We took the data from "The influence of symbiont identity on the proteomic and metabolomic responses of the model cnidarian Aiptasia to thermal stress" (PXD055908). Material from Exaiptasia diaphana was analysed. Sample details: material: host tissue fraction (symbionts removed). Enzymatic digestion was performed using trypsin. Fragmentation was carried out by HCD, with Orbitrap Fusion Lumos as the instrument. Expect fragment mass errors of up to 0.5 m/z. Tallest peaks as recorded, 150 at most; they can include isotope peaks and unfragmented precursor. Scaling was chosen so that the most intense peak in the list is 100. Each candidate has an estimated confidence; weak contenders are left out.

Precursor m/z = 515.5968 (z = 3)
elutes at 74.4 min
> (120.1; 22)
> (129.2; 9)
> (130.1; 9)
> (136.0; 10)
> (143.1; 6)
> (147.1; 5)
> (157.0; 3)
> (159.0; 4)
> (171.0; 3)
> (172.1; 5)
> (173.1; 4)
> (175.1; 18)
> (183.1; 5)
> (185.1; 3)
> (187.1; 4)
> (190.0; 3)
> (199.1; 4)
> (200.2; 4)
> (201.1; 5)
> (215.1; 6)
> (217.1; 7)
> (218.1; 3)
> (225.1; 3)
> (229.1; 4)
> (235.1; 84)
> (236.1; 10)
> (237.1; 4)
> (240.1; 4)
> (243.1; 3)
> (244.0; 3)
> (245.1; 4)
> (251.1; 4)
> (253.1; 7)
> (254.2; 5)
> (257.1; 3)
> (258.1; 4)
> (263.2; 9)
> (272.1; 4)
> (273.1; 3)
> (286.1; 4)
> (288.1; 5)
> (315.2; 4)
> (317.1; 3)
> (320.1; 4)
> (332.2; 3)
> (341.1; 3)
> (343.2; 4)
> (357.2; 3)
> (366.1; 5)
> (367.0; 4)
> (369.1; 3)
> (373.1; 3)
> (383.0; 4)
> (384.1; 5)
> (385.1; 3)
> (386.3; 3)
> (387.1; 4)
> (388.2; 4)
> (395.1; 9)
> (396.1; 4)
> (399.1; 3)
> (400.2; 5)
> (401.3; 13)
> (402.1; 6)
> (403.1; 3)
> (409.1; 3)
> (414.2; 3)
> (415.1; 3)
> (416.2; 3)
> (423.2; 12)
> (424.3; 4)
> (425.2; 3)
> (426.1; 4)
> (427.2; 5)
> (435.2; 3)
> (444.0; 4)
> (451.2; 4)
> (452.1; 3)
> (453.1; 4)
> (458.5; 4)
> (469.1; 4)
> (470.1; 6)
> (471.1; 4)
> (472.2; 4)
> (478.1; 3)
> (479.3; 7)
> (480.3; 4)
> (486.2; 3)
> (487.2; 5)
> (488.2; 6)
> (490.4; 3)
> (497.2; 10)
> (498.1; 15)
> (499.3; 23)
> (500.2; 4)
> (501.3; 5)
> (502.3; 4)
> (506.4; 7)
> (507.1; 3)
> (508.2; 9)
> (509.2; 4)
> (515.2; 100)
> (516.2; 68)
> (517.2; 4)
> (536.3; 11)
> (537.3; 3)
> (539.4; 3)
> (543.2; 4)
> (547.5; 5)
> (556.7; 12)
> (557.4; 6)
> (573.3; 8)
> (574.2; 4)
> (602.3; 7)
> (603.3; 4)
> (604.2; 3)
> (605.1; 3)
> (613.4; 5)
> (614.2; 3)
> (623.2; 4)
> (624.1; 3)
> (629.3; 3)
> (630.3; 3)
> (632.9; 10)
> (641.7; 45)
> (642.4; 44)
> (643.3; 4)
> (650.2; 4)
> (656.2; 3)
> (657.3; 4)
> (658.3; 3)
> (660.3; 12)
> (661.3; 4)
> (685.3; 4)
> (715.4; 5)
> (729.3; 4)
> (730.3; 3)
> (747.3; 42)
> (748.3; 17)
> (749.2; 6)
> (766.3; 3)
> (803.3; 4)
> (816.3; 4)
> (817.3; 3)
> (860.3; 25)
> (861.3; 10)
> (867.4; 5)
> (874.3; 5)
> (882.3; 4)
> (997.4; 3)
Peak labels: 175.1: y1 | 288.1: y2 | 401.3: y3 | 573.3: y5 | 660.3: y6 | 747.3: y7 | 860.3: y8 | 499.3: y9 2+ | 556.7: y10 2+ | 641.7: y12 2+ | 263.2: b2 | 320.1: b3 | 217.1: b4 2+ | 498.1: y4-H2O | 632.9: y12-H2O 2+ | 235.1: a2 | 120.1: imm. F | 574.2: y5 isotope | 661.3: y6 isotope | 748.3: y7 isotope | 861.3: y8 isotope
Shortlist:
1. DFGLDHLSSGDLLR: high, 99%
Formula: C67H105N19O23
Theoretical neutral mass: 1543.7631 Da
Bonds covered: 11 of 13
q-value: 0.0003
Measured neutral mass: 1543.769 Da
Stretches of unproven order: D1-F2, G10-D11